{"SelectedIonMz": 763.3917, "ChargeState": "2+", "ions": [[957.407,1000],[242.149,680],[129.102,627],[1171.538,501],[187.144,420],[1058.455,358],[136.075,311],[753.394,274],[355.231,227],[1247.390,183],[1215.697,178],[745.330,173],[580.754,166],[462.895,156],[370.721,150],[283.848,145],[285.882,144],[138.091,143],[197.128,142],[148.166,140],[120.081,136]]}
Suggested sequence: AAVILTPDGHFGDGR
Confidence: good, 90%
Theoretical neutral mass: 1524.7685 Da
Mass error: +0.2 ppm
Matched intensity: 49%
Bond coverage: 5 of 14
Protein match: Acetylxylan esterase (BKM63_19750, A0A1J7CF87)
Protein's organism: Flavobacterium johnsoniae
Residues the ladder does not order: A1-V3, P7-D8, G9-R15
Interpreted peaks: 120.081 [imm F], 242.149 [b3], 355.231 [b4], 745.330 [y7], 957.407 [y9], 1058.455 [y10], 1171.538 [y11]

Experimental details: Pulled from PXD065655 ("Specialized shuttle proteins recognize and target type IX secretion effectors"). The sample material stems from Flavobacterium johnsoniae. Recorded for this sample: strain: CJ1827 (streptomycin-resistant derivative of ATCC 17061); material: cell lysate; medium: Casitone Yeast Extract (CYE); extract: anti-GFP co-immunoprecipitation after DSSO cross-linking. Cleavage enzyme: trypsin. Instrument = Q Exactive Plus. Processing: isotope clusters collapsed and converted to charge 1; other peaks left as measured.